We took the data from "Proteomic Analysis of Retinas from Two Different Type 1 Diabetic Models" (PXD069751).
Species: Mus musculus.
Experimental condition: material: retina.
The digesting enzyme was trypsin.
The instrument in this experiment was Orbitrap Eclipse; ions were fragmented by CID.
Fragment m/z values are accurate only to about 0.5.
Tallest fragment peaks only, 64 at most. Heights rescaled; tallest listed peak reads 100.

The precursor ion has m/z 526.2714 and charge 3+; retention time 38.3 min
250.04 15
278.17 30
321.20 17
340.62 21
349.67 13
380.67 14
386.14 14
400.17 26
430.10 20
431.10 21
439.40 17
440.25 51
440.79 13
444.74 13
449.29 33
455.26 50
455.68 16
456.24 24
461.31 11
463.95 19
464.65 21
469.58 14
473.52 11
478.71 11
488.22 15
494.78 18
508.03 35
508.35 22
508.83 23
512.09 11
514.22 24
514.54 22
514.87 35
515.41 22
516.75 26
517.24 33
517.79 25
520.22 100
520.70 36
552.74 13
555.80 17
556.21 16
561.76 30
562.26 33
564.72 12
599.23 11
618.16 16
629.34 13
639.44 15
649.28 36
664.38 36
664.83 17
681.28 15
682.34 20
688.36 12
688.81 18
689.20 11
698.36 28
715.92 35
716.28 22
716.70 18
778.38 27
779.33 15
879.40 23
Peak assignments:
mz,ion
250.04,y2
321.20,y3
349.67,b7++
400.17,b8++
440.25,y8++
449.29,y4
455.26,b4
464.65,b9++
508.03,b10++
520.22,p-H2O+++
561.76,y11++
562.26,y5
564.72,b11++
599.23,b6
649.28,y6
664.38,b13++
682.34,y13++
698.36,b7
715.92,b14++
778.38,y7
779.33,y7 13C
879.40,y8
Top candidate: VNQIGSVTESLQACK
Probability correct: 50%
Alternative assignments: VNQIGSVTESIQACK, probability 50%
Measured neutral mass: 1575.792 Da